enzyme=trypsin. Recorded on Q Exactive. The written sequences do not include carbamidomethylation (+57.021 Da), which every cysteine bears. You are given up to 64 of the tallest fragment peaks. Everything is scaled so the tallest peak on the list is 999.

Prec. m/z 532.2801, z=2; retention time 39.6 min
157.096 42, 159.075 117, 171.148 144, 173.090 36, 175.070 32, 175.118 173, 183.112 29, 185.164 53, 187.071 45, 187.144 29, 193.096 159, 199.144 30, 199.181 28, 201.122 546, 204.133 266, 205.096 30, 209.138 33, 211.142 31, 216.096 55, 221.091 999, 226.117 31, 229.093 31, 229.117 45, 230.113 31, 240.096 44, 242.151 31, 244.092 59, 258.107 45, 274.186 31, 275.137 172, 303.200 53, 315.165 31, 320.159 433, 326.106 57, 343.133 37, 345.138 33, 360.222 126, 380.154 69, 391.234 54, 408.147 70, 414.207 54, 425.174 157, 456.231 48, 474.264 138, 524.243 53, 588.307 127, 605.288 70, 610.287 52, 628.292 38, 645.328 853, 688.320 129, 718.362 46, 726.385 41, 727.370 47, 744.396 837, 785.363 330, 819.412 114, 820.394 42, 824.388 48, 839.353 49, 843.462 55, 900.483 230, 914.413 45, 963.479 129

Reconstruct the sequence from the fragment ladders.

Precursor m/z 532.2801 at 2+ works out to 1062.546 Da neutral mass.

From the C-terminus, the y series, with water plus one proton (19.018) as its origin:
y2 204.133: +185.115 = a gap that could be G + K
y3 303.200: +99.067 = V
y4 360.222: +57.022 = G
y5 474.264: +114.042 = N
y6 588.307: +114.043 = N
y7 645.328: +57.021 = G
y8 744.396: +99.068 = V
y9 843.462: +99.066 = V
y10 900.483: +57.021 = G
Last y -> MH+ (whole peptide): 163.07 = Y

Series: b; read from: N-terminus; start: a proton (1.007):
b2 221.091: +220.084 = a gap that could be G + Y
b3 320.159: +99.068 = V

Reading, N- to C-terminus: YGVVGNNGV<gap 185.115> (unresolved stretches are given as masses).

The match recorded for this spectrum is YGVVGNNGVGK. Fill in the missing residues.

GK weighs 185.116, for the gap of 185.115.
The whole peptide comes to 1062.546 Da, against 1062.546 measured.

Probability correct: 99%
Peak assignments:
| m/z | ion |
|---|---|
| 157.10 | GV internal |
| 171.15 | VV-CO internal |
| 193.10 | a2 |
| 199.14 | VV internal |
| 204.13 | y2 |
| 221.09 | b2 |
| 229.09 | NN internal |
| 303.20 | y3 |
| 320.16 | b3 |
| 343.13 | GNNG internal |
| 360.22 | y4 |
| 474.26 | y5 |
| 588.31 | y6 |
| 645.33 | y7 |
| 727.37 | y8-NH3 |
| 744.40 | y8 |
| 843.46 | y9 |
| 900.48 | y10 |